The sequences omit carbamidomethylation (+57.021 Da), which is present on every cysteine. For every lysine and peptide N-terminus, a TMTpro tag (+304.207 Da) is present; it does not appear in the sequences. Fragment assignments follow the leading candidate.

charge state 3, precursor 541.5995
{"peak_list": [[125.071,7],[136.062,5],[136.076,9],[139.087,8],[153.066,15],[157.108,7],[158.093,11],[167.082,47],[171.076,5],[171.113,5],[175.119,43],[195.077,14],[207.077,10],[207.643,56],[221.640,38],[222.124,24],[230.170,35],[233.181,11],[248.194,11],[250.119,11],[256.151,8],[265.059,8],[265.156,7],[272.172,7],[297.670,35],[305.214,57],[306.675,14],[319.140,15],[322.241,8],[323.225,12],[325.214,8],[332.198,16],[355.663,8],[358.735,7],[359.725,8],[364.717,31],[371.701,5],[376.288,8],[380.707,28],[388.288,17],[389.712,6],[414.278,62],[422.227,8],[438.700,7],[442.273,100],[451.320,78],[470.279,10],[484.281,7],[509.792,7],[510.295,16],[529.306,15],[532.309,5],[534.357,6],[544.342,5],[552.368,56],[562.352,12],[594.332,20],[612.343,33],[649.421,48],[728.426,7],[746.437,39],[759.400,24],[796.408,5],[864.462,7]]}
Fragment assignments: 451.32 [y1 +K]; 552.37 [y2 +T]; 649.42 [y3 +P]; 325.21 [y3(2+)]; 442.27 [b1 +H]; 221.64 [b1(2+)]; 529.31 [b2 +S]; 265.16 [b2(2+)]; 355.66 [b3(2+) +T(+79.97)]; 534.36 [y2-H2O]; 359.73 [y4-H3PO4(2+)]; 256.15 [b2-H2O(2+)]; 612.34 [b3-H3PO4]; 306.68 [b3-H3PO4(2+)]; 438.70 [b5-H3PO4(2+)]; 414.28 [a1]; 305.21 [cleaved tag]
Potential peptides:
1) HST(+79.97)PS(+79.97)PTK (prob. 0.98)
Modified residues: phosphorylation on T3 and phosphorylation on S5
Elemental formula: C52[13C]14H111N13[15N]4O25P2
Calculated monoisotopic mass: 1621.7763 Da
Precursor mass error: +0.2 ppm
Bond coverage: 6 of 7
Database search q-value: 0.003
From protein: E3 SUMO-protein ligase RanBP2 (Ranbp2, Q9ERU9)
Taxon: Mus musculus
Observed mass: 1621.777 Da
Residues whose order the peaks leave open: P4-S5

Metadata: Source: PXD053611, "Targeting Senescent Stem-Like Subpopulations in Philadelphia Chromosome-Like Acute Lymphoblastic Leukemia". Sample from Mus musculus. Recorded for this sample: run type: fraction series; material: leukemia cells from xenograft; health: CRLF2-rearranged Ph-like B-cell acute lymphoblastic leukemia; treatment: ruxolitinib in vivo; extract: TiO2 phosphopeptide enrichment; mixed channels: ruxolitinib 0, 3, 7, 28, 56 days in two xenograft models; fraction: 16. The protein sample was treated with trypsin for digestion. The instrument in this experiment was Q Exactive HF; ions were fragmented by HCD.